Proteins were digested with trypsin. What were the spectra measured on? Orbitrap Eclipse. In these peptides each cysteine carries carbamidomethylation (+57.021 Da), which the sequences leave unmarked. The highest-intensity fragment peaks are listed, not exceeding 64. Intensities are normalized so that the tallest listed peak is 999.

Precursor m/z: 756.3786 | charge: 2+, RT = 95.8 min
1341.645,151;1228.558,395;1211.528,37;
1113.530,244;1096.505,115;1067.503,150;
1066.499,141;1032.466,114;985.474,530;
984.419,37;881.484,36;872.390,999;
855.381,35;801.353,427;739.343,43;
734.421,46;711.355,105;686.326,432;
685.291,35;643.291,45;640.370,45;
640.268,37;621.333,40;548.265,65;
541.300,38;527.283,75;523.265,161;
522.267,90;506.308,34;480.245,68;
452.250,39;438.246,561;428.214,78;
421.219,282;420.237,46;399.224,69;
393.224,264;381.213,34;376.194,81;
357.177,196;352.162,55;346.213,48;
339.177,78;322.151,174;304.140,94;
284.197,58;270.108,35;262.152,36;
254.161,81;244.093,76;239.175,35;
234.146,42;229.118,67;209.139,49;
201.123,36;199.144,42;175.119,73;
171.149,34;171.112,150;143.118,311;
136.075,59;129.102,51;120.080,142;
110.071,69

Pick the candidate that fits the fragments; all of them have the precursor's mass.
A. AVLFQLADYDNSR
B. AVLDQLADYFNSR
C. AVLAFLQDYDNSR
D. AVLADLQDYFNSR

B, namely AVLDQLADYFNSR.

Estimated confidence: almost certain
Fragment assignments:
m/z 175.119: y1 +R
m/z 262.152: y2 +S
m/z 376.194: y3 +N
m/z 523.265: y4 +F
m/z 686.326: y5 +Y
m/z 801.353: y6 +D
m/z 872.390: y7 +A
m/z 985.474: y8 +L
m/z 1113.530: y9 +Q
m/z 1228.558: y10 +D
m/z 1341.645: y11 +L
m/z 171.112: b2 +AV
m/z 284.197: b3 +L
m/z 399.224: b4 +D
m/z 527.283: b5 +Q
m/z 640.370: b6 +L
m/z 1096.505: y9-17
m/z 548.265: y9-18(2+)
m/z 1211.528: y10-17
m/z 381.213: b4-18
m/z 143.118: a2
m/z 201.123: internal-LD-28
m/z 229.118: internal-LD
m/z 244.093: internal-DQ
m/z 357.177: internal-LDQ
m/z 428.214: internal-DQLA
m/z 120.080: imm F
m/z 136.075: imm Y